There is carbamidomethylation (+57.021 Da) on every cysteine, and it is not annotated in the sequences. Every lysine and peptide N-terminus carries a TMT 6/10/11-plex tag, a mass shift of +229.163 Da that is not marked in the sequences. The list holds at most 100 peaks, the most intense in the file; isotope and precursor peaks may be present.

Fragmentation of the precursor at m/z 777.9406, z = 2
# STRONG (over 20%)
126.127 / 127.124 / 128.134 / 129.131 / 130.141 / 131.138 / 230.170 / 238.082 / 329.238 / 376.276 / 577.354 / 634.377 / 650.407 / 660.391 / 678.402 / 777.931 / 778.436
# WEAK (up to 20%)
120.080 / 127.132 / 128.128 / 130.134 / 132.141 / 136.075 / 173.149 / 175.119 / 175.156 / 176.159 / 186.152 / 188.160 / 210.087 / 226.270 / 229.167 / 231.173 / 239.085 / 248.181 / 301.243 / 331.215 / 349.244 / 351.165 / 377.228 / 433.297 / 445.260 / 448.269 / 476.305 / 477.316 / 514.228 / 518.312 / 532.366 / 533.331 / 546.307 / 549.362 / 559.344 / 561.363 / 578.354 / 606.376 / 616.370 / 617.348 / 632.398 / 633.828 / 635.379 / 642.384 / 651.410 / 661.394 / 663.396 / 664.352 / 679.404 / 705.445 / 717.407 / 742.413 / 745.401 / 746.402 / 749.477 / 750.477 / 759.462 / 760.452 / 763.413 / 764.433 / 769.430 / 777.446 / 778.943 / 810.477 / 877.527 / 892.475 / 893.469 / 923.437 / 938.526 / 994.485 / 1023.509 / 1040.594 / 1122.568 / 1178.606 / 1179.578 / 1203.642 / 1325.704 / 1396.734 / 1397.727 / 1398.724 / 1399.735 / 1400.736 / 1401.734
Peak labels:
  376.276 y1
  433.297 y2
  532.366 y3
  663.396 y4
  810.477 y5
  938.526 y6
  331.215 b1
  445.260 b2
  546.307 b3
  617.348 b4
  745.401 b5
  892.475 b6
  1023.509 b7
  1122.568 b8
  1179.578 b9
  518.312 a3
  717.407 a5
  769.430 precursor-NH3 2+
  120.080 imm. F
  230.170 cleaved tag
  126.127 reporter ion
  127.124 reporter ion
  127.132 reporter ion
  128.128 reporter ion
  128.134 reporter ion
  129.131 reporter ion
  130.134 reporter ion
  130.141 reporter ion
  131.138 reporter ion
  132.141 reporter ion 13C
  231.173 cleaved tag 13C
  746.402 b5 13C
Call: TNTAQFMVGK
Assignment confidence: 99%
PTMs: only the fixed ones; Molecular formula: C63[13C]8H117N15[15N]2O19S; Intensity explained: 51%; Taxon: Homo sapiens; Precursor neutral mass: 1553.867 Da

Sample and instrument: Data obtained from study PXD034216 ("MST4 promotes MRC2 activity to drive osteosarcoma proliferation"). The sample was sourced from Homo sapiens. Conditions of this sample: strain: SaOS-2; material: osteosarcoma cells; tmt mix: MST4 overexpression and empty vector control, three replicates each. Protease for the digest: trypsin. Acquisition details: instrument Orbitrap Fusion, fragmentation HCD.